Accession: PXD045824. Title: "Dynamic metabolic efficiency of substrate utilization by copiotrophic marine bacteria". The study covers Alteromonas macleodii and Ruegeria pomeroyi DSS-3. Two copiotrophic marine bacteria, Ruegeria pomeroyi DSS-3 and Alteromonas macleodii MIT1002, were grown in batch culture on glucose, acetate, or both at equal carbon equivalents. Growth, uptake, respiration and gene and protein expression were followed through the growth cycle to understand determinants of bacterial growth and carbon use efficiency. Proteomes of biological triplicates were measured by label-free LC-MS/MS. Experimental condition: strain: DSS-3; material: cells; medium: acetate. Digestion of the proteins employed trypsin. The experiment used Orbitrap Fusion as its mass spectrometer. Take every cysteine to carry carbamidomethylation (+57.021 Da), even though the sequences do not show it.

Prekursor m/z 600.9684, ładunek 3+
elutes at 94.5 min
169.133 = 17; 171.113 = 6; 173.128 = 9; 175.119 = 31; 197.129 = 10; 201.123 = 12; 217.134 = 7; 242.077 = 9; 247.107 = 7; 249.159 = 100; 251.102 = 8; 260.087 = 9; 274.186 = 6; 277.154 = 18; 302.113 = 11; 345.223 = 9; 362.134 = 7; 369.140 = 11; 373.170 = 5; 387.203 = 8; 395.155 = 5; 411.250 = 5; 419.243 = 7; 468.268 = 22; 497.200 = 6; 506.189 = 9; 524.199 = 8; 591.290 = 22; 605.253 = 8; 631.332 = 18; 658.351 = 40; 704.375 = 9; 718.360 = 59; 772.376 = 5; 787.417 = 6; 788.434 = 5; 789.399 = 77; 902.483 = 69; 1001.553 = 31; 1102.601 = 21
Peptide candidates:
1) YLGSDYTVLASYGHVR 99%
Precursor mass error: -0.5 ppm
Intensity explained: 71%
Bond coverage: 11 of 15
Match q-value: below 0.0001
Protein's organism: Ruegeria pomeroyi
Precursor neutral mass: 1799.883 Da
Order not shown by the fragments: Y1-L2, G3-Y6
Peaks accounted for:
  249.159 a2
  789.399 y7
  902.483 y8
  718.360 y6
  175.119 y1
  1001.553 y9
  468.268 y4
  1102.601 y10
  631.332 y5
  277.154 b2
  201.123 int TV
  242.077 int GSD-H2O
  260.087 int GSD
  173.128 int TV-CO
  251.102 int SY
  274.186 y2
  171.113 int LG
  373.170 int LGSD
  411.250 y3
  772.376 y7-NH3